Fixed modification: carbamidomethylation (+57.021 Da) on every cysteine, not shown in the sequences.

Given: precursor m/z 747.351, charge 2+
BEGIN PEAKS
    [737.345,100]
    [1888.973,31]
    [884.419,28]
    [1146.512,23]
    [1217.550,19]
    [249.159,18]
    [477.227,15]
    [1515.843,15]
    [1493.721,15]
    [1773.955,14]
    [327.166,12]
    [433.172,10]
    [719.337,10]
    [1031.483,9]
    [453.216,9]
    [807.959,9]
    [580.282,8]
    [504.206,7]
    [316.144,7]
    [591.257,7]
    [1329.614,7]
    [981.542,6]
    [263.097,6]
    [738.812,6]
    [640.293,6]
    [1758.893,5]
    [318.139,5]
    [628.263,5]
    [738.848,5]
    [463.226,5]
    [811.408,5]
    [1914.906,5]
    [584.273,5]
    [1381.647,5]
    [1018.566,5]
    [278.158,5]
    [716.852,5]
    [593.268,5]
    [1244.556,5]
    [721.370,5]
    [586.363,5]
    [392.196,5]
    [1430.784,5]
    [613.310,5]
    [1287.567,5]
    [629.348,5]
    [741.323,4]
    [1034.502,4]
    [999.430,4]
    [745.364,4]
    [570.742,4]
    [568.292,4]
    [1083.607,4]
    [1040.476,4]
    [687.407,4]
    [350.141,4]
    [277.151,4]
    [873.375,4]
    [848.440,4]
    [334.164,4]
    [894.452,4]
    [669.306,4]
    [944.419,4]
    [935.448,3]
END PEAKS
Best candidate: IYAN[+0.9840]FFPYGDASK, probability 0.99
Chemical formula: C72H96N14O21; Intensity explained: 46%; Bonds covered: 7 of 12; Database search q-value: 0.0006; Observed mass: 1492.687 Da; Residues whose order the peaks leave open: I1-Y2, G9-K13
Peak identities:
ion	m/z
a2	249.159
b2	277.151
internal-FFP	392.196
internal-PYGD	433.172
y5	477.227
internal-PYGDA	504.206
b5-NH3	593.268
y6	640.293
y7-H2O	719.337
y7	737.345
p-NH3++	738.848
y8	884.419
y9	1031.483
y10	1146.512
y11	1217.550

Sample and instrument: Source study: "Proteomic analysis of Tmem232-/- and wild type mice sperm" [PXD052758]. The sample under study is from Mus musculus. Recorded for this sample: material: sperm from caudal epididymis; time: 8 weeks old; multiplexed genotypes: Tmem232 knockout and wild type. Protease for the digest: trypsin. Which instrument? timsTOF Pro. Multiply charged fragments may be listed at their singly charged m/z, since the data were charge-deconvoluted.